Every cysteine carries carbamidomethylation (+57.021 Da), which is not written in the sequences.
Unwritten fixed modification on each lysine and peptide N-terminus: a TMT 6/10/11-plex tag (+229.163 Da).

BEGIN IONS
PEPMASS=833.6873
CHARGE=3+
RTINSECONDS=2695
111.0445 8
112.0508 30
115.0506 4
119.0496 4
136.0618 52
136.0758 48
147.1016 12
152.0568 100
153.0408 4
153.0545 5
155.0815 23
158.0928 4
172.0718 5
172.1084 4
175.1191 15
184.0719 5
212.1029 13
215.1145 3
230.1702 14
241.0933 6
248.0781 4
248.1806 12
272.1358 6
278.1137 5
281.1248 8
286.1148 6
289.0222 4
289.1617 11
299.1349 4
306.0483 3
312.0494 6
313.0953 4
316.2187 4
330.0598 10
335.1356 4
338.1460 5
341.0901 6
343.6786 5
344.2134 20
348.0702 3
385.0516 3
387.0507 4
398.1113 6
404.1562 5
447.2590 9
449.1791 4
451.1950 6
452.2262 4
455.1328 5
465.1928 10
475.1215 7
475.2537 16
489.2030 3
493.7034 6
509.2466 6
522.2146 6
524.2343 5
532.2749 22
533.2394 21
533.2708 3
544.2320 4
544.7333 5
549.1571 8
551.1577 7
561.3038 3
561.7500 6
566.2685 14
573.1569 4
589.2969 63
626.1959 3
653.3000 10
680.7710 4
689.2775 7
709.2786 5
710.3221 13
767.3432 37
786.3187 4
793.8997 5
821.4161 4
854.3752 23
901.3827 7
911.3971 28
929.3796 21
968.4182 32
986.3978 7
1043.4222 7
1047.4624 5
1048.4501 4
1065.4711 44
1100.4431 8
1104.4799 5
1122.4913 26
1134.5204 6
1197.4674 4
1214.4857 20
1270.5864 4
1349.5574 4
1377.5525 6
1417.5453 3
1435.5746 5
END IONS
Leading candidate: NMGGPY[+79.9663]GGGNYGPGGSGGSGGYGGR 0.99
Modifications: phosphorylation on Y6
Molecular formula: C98[13C]4H149N31[15N]O38PS
Calculated monoisotopic mass: 2498.0273 Da
Matched intensity: 62%
Cleavages seen: 22 of 24
Protein's organism: Homo sapiens
Order taken from the database: P5-Y6
Matched peaks: b4 = 589.2969; imm(Y) = 136.0758; y13 = 1065.4711; y9 = 767.3432; y12 = 968.4182; y11 = 911.3971; y14 = 1122.4913; y10 = 854.3752; int. GP = 155.0815; b3 = 532.2749; y13^2+ = 533.2394; b6 = 929.3796; b1 = 344.2134; b10 = 1214.4857; b2 = 475.2537; y1 = 175.1191; y6 = 566.2685; intact tag = 230.1702; int. GGP = 212.1029; y8 = 710.3221; y3 = 289.1617; y7 = 653.3000; a2 = 447.2590; b9 = 1100.4431; b7 = 986.3978; b8 = 1043.4222; a6 = 901.3827; y5 = 509.2466; b11 = 1377.5525; y14^2+ = 561.7500; y3-NH3 = 272.1358; int. GPY[+79.9663] = 398.1113; int. GGGN = 286.1148; int. PY[+79.9663] = 341.0901; int. GGPY[+79.9663] = 455.1328; int. NY = 278.1137; y14-H2O = 1104.4799; y13-H2O = 1047.4624; int. GN = 172.0718; y13-H2O^2+ = 524.2343; a11 = 1349.5574; int. GG = 115.0506; int. PY[+79.9663]-CO = 313.0953; int. PGGS = 299.1349; y4 = 452.2262; int. GNY = 335.1356; y1-NH3 = 158.0928; b10-NH3 = 1197.4674; a1 = 316.2187; y13-NH3 = 1048.4501; int. PY[+79.9663]GGGN = 626.1959; b12-NH3 = 1417.5453; a4 = 561.3038; y2-NH3 = 215.1145

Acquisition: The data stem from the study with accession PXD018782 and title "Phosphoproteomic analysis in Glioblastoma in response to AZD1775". The biological source of the sample is Homo sapiens. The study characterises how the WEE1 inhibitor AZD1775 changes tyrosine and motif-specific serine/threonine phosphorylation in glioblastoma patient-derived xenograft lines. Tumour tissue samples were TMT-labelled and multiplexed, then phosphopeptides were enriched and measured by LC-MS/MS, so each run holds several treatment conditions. Conditions of this sample: strain: patient-derived xenograft line GBM22; material: glioblastoma xenograft tumour tissue; health: glioblastoma; method: TMT6plex labelling. Cleavage enzyme: trypsin. Dissociation method: HCD.